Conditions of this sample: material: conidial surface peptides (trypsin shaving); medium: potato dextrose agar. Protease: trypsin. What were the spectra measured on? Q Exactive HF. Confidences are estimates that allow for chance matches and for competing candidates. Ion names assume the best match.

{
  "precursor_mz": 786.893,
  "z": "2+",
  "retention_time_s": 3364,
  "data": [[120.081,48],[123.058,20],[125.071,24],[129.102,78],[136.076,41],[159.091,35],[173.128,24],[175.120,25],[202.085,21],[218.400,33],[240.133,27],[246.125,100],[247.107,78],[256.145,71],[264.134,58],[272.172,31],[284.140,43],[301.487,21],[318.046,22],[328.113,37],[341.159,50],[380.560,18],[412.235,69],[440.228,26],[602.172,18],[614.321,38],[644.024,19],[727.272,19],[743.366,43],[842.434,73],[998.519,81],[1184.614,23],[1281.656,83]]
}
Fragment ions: imm Y at 136.08, imm W at 159.09, y1 at 175.12, a2 at 264.13, y2 at 272.17, internal-PWG at 341.16, internal-PWGV at 440.23, y5 at 614.32, y6 at 743.37, y7 at 842.43, y9 at 998.52, y10 at 1184.61, y11 at 1281.66
Plausible peptides:
- QYPWGVVEVENPR | secure
Mods: none | Intensity explained: 43% | Residues the ladder does not order: Q1-Y2, G5-V6, V9-N11